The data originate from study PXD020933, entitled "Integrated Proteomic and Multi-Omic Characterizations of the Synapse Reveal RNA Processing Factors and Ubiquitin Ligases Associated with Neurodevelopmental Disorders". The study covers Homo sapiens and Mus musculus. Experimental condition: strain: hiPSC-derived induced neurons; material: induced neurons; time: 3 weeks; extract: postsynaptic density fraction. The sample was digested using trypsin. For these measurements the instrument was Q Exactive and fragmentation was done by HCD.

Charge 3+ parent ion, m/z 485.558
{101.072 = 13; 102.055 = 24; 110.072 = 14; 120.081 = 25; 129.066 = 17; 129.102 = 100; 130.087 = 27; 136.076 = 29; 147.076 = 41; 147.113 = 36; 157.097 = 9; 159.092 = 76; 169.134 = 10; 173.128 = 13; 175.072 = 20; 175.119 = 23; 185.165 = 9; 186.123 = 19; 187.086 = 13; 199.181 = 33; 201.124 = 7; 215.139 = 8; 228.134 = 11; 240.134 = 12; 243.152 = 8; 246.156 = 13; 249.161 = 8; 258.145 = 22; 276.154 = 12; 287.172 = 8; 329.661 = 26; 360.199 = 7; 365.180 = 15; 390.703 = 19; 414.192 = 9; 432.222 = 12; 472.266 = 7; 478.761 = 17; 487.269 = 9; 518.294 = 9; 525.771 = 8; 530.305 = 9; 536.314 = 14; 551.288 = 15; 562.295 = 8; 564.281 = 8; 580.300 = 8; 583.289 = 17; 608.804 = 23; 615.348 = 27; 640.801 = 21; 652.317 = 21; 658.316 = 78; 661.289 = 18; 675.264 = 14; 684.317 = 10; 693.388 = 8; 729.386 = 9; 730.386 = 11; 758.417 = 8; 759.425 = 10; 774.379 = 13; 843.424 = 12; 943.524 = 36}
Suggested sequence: SSDDRNPM[Oxidation]FLEK (secure)
Monoisotopic mass: 1453.6507 Da; Bond coverage: 8 of 11; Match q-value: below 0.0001; From protein: G protein-regulated inducer of neurite outgrowth 1 (GPRIN1, Q7Z2K8); Location: 141-152; Measured neutral mass: 1453.652 Da
Matched peaks:
imm(E)	102.055
imm(F)	120.081
y(1)-H2O	129.102
y(1)-NH3	130.087
a(2)	147.076
y(1)	147.113
b(2)	175.072
y(2)-H2O	258.145
y(2)	276.154
y(6)++	390.703
y(4)-H2O	518.294
y(8)++	525.771
y(4)	536.314
y(9)-CH4SO++	551.288
y(9)++	583.289
y(10)-CH4SO++	608.804
y(10)++	640.801
y(11)-CH4SO++	652.317
b(6)	675.264
y(11)++	684.317